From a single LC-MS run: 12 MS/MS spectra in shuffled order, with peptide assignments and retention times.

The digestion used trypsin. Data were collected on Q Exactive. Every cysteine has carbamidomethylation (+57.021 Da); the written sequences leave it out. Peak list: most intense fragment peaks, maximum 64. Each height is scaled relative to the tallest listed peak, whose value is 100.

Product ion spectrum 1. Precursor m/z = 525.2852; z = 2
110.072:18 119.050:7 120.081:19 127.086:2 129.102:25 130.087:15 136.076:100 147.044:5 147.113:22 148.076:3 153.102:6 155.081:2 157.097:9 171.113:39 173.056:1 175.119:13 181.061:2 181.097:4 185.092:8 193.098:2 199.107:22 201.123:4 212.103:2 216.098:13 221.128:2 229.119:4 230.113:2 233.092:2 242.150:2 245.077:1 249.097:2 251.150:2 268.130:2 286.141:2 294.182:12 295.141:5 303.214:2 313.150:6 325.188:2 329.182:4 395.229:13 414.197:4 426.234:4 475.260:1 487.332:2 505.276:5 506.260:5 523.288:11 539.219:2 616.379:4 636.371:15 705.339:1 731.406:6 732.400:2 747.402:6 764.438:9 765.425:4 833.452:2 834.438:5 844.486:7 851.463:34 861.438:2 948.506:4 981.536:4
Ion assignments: imm. F (120.08) | y1-H2O (129.10) | y1-NH3 (130.09) | y1 (147.11) | internal PS-CO (157.10) | a2 (171.11) | b2-H2O (181.10) | internal PS (185.09) | b2 (199.11) | internal QT-H2O (212.10) | internal SQ (216.10) | internal QT (230.11) | internal QI (242.15) | b3-H2O (268.13) | b3 (286.14) | y2 (294.18) | internal PSQ-H2O (295.14) | internal PSQ (313.15) | internal SQI (329.18) | y3 (395.23) | b4 (414.20) | y7++ (426.23) | y4-H2O (505.28) | y4-NH3 (506.26) | y4 (523.29) | y5 (636.37) | y6-NH3 (747.40) | y6 (764.44) | y7-H2O (833.45) | y7-NH3 (834.44) | y7 (851.46) | y8 (948.51)
Top candidate: TPSQIQTFK (high, 99%)
Recorded at 12.7 min

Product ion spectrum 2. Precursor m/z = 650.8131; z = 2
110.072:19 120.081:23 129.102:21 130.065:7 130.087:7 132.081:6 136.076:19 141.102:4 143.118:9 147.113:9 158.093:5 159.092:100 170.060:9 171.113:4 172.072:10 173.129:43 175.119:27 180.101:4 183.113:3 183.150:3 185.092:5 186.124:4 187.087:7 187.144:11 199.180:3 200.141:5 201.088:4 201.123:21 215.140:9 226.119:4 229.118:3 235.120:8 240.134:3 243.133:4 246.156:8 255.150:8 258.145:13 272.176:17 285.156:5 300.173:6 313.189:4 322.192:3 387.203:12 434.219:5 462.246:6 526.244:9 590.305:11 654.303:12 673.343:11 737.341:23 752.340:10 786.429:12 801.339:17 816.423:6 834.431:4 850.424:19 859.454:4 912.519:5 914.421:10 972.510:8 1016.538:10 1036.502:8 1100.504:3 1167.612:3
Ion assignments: imm. F (120.08) | y1-NH3 (158.09) | imm. W (159.09) | a2 (173.13) | y1 (175.12) | b2-H2O (183.11) | b2 (201.12) | internal LW-CO (272.18) | internal LW (300.17) | y2 (322.19) | b3 (387.20) | y4-CH4SO (462.25) | y4 (526.24) | y5-CH4SO (590.31) | y5 (654.30) | y6-CH4SO (737.34) | y6 (801.34) | y7-CH4SO (850.42) | y7 (914.42) | y8-CH4SO (1036.50) | y8 (1100.50)
Top candidate: SLWLM[+15.9949]QGM[+15.9949]FR (high, 99%)
Recorded at 25.3 min

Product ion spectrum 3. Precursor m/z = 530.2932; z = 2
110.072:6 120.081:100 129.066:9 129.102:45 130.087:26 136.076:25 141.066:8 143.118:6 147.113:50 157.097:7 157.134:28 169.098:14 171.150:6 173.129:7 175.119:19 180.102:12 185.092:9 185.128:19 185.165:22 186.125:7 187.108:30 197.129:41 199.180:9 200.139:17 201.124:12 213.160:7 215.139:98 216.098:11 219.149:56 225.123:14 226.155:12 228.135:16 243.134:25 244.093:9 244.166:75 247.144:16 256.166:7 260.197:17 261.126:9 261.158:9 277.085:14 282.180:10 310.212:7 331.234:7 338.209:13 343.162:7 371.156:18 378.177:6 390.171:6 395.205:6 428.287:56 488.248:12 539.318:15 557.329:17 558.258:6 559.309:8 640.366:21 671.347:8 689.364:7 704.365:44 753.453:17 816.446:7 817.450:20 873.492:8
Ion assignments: y1-H2O (129.10) | y1-NH3 (130.09) | y1 (147.11) | a2 (215.14) | b2-H2O (225.12) | b2 (243.13) | y2 (260.20) | internal PAL (282.18) | y3 (331.23) | b3-H2O (338.21) | internal IM[+15.9949]E (390.17) | y4 (428.29) | y5-H2O (539.32) | y5 (557.33) | y6-CH4SO (640.37) | y6 (704.37) | y7-CH4SO (753.45) | y7 (817.45)
Top candidate: ELIM[+15.9949]EPALK (high, 99%)
Recorded at 19.6 min

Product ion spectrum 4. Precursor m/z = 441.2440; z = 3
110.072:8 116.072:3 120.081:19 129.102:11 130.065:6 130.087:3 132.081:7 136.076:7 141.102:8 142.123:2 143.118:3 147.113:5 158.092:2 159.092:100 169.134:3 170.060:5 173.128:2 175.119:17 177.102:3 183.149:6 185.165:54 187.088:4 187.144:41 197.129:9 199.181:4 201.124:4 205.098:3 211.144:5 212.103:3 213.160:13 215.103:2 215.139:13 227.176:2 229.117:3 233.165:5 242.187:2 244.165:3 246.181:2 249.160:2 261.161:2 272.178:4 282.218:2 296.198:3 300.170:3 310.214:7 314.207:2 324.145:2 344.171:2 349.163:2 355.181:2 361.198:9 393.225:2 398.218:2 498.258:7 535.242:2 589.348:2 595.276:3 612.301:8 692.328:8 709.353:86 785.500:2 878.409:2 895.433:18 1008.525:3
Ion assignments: imm. H (110.07) | y1-NH3 (158.09) | imm. W (159.09) | y1 (175.12) | a2 (185.17) | internal LT-CO (187.14) | internal LT-H2O (197.13) | internal PN (212.10) | b2 (213.16) | internal LT (215.14) | internal LW-CO (272.18) | b3-H2O (296.20) | internal LW (300.17) | b3 (314.21) | internal HW (324.15) | y2-NH3 (344.17) | internal PNH (349.16) | y5++ (355.18) | y2 (361.20) | y3 (498.26) | internal WPNH (535.24) | y4-NH3 (595.28) | y4 (612.30) | y5-NH3 (692.33) | y5 (709.35) | y6-NH3 (878.41) | y6 (895.43) | y7 (1008.53)
Top candidate: VLTLWPNHWR (high, 99%)
Recorded at 25.4 min

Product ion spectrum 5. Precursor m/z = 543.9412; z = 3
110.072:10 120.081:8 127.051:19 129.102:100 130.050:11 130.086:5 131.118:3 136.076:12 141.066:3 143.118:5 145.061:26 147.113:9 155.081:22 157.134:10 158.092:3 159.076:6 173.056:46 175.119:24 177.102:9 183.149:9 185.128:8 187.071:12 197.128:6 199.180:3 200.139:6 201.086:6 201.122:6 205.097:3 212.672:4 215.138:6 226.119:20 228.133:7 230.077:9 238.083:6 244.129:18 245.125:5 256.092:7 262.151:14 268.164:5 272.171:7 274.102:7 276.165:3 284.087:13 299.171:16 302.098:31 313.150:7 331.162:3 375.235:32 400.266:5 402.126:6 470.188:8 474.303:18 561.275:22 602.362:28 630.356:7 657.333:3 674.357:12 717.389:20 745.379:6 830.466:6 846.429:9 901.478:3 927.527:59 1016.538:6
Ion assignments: internal AS-H2O (141.07) | a2 (145.06) | y1-NH3 (158.09) | internal AS (159.08) | b2 (173.06) | y1 (175.12) | internal GE (187.07) | internal EA (201.09) | internal LS (201.12) | internal GAV (228.13) | internal DK (244.13) | y2-NH3 (245.13) | y2 (262.15) | a3 (274.10) | b3-H2O (284.09) | b3 (302.10) | internal SDK-H2O (313.15) | internal SDK (331.16) | y3 (375.24) | y4 (474.30) | y6 (602.36) | y7 (717.39) | y8 (830.47) | y9 (927.53)
Top candidate: DGEASDKPIDGAVLSR (high, 99%)
Recorded at 16.2 min

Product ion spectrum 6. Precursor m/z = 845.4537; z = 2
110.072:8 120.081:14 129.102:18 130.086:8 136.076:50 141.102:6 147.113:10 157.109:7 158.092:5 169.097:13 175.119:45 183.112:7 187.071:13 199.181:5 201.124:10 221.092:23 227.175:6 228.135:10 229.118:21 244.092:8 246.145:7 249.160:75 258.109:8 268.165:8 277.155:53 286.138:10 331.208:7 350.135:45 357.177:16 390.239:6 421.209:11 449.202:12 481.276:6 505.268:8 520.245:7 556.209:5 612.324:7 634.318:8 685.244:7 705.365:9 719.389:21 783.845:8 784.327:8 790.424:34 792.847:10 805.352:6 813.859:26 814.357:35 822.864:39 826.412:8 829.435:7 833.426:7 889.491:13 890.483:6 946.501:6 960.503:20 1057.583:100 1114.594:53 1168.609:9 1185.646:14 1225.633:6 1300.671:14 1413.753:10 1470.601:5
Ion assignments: imm. Y (136.08) | internal PA-CO (141.10) | y1-H2O (157.11) | y1-NH3 (158.09) | internal PA (169.10) | y1 (175.12) | internal IL-CO (199.18) | internal LD-CO (201.12) | internal IL (227.18) | internal VAG (228.14) | internal LD (229.12) | internal DQ (244.09) | a2 (249.16) | internal PAV (268.17) | b2 (277.16) | y3 (331.21) | internal LDQ (357.18) | b3 (390.24) | b4 (505.27) | y7 (719.39) | y8 (790.42) | y9 (889.49) | y11 (1057.58) | y12-NH3 (1168.61) | y12 (1185.65) | y13 (1300.67) | y14 (1413.75)
Top candidate: YILDQPAVAGSMIGVR (high, 99%)
Recorded at 29.7 min

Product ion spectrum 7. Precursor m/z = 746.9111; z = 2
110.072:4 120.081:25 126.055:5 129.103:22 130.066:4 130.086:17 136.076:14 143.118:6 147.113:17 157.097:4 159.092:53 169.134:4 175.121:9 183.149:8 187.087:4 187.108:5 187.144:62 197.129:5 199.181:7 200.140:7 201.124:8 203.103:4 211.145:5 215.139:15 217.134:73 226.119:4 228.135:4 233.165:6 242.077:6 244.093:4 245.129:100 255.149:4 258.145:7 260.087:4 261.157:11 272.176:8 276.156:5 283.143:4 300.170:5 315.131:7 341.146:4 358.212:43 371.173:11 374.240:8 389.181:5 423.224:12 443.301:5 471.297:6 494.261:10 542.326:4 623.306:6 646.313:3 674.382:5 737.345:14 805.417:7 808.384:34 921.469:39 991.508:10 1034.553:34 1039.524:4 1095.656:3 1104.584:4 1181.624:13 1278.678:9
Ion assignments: imm. F (120.08) | y1-H2O (129.10) | y1-NH3 (130.09) | y1 (147.11) | a2 (187.14) | b2-H2O (197.13) | b2 (215.14) | y2-H2O (258.15) | y2 (276.16) | internal ANE (315.13) | internal LPF (358.21) | y3 (423.22) | internal LPFI (471.30) | y4 (494.26) | y5 (623.31) | y6 (737.35) | y7 (808.38) | y8 (921.47) | y9 (1034.55) | y10 (1181.62) | y11 (1278.68)
Top candidate: TLPFIIANEAFEK (fairly high, 90%)
Recorded at 33.0 min

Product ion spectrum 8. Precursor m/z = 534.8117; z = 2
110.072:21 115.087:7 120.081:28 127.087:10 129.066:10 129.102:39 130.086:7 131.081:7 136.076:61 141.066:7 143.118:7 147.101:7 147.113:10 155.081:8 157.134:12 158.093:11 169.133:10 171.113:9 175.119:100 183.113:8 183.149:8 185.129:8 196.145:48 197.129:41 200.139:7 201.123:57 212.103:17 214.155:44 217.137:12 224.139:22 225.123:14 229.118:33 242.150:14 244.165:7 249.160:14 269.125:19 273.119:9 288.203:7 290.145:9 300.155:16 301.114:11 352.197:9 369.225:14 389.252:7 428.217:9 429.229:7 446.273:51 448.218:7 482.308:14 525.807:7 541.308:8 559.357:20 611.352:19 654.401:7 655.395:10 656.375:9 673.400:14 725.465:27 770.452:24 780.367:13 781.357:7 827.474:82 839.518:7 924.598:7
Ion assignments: y1-NH3 (158.09) | y1 (175.12) | a2 (214.16) | b2-H2O (224.14) | b2-NH3 (225.12) | b2 (242.15) | internal GPN (269.13) | y2 (288.20) | y3 (389.25) | y4 (446.27) | prec-H2O++ (525.81) | y5 (559.36) | y6-H2O (655.40) | y6-NH3 (656.38) | y6 (673.40) | y7 (770.45) | y8 (827.47)
Top candidate: QLGPNLGTIR (high, 99%)
Recorded at 19.3 min

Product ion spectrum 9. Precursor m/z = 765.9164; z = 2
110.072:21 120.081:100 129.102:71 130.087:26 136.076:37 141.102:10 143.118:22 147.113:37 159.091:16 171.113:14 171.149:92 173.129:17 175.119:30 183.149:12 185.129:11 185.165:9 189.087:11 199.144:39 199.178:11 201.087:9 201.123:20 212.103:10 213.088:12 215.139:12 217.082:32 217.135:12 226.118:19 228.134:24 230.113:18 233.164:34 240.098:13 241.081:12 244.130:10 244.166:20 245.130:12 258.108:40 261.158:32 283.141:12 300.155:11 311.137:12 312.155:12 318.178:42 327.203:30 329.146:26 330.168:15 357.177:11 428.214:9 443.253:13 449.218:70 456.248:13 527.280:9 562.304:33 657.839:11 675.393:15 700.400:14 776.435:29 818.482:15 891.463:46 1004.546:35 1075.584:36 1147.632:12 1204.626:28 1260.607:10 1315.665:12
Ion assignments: y1-H2O (129.10) | y1-NH3 (130.09) | y1 (147.11) | a2 (171.15) | internal AL (185.13) | internal DT-CO (189.09) | b2 (199.14) | internal EA (201.09) | internal TL (215.14) | internal DT (217.08) | internal VQ (228.13) | internal QE-CO (230.11) | internal QE-H2O (240.10) | y2-NH3 (244.13) | internal QE (258.11) | y2 (261.16) | internal ALD (300.16) | internal QEA-H2O (311.14) | internal LDT-H2O (312.16) | y3 (318.18) | b3 (327.20) | internal QEA (329.15) | internal LDT (330.17) | internal VQE (357.18) | internal VQEA (428.21) | internal LDTL (443.25) | y4 (449.22) | b4 (456.25) | b5 (527.28) | y5 (562.30) | y12-H2O++ (657.84) | y6 (675.39) | y7 (776.44) | y8 (891.46) | y9 (1004.55) | y10 (1075.58) | y11 (1204.63) | y12-NH3 (1315.67)
Top candidate: VVQEALDTLIMGNK (high, 99%)
Recorded at 30.0 min

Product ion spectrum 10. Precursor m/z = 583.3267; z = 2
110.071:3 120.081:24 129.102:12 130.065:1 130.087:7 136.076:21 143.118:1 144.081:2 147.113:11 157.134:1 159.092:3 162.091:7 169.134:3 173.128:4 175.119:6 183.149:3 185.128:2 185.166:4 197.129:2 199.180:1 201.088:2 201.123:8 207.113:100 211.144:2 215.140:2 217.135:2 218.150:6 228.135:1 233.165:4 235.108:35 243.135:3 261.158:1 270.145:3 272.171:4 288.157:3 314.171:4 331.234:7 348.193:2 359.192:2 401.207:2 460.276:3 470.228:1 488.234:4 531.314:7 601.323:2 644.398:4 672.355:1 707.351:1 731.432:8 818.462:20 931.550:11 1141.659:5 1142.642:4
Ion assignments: imm. F (120.08) | y1-H2O (129.10) | y1-NH3 (130.09) | y1 (147.11) | internal LA-CO (157.13) | internal LA (185.13) | internal AE (201.09) | y2-NH3 (201.12) | a2 (207.11) | internal EL-CO (215.14) | y2 (218.15) | internal FL-CO (233.17) | b2 (235.11) | internal EL (243.14) | internal FL (261.16) | internal LSS-H2O (270.15) | internal LSS (288.16) | internal LAE (314.17) | y3 (331.23) | b3 (348.19) | internal SSLA (359.19) | y4 (460.28) | y5 (531.31) | y6 (644.40) | y7 (731.43) | y8 (818.46) | y9 (931.55)
Top candidate: SFLSSLAELAK (high, 99%)
Recorded at 34.8 min

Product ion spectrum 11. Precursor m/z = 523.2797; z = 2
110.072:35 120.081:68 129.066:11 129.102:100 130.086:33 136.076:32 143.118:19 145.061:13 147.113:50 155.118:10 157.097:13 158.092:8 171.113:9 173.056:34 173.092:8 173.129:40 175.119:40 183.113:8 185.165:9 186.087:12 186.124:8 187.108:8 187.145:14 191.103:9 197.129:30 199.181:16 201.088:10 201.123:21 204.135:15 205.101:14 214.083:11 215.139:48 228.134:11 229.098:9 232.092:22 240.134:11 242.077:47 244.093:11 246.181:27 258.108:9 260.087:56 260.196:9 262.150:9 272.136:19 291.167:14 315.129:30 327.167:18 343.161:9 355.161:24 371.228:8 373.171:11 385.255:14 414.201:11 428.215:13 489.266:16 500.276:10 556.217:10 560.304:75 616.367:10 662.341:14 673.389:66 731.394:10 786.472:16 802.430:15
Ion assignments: y1-H2O (129.10) | y1-NH3 (130.09) | a2 (145.06) | y1 (147.11) | b2 (173.06) | a3 (232.09) | b3-H2O (242.08) | y2 (246.18) | b3 (260.09) | internal ANE (315.13) | internal NEV (343.16) | b4-H2O (355.16) | internal GSLI (371.23) | b4 (373.17) | internal ANEV (414.20) | internal IANE (428.22) | y4 (489.27) | y5 (560.30) | y6 (673.39) | y7 (786.47)
Top candidate: DGSLIANEVK (high, 99%)
Recorded at 17.4 min

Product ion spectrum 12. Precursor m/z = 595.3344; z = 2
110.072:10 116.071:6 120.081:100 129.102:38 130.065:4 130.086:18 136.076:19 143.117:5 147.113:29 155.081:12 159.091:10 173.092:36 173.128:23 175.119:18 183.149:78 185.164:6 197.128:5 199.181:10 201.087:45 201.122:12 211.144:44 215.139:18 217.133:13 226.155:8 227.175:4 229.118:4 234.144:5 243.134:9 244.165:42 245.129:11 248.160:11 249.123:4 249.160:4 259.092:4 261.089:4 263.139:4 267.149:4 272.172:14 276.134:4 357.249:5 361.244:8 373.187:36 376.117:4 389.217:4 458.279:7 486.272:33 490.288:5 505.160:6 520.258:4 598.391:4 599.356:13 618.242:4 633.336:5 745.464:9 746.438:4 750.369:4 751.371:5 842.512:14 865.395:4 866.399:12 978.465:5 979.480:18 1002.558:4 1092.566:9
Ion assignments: imm. F (120.08) | y1-H2O (129.10) | y1-NH3 (130.09) | y1 (147.11) | a2 (173.09) | b2 (201.09) | y2-H2O (226.16) | y2 (244.17) | y3 (357.25) | internal PFQ (373.19) | internal FQI (389.22) | internal PFQI (486.27) | internal FPFQ (520.26) | y5 (598.39) | internal PFQII (599.36) | y6 (745.46) | y7 (842.51)
Top candidate: AEFPFQIIPK (high, 99%)
Recorded at 31.8 min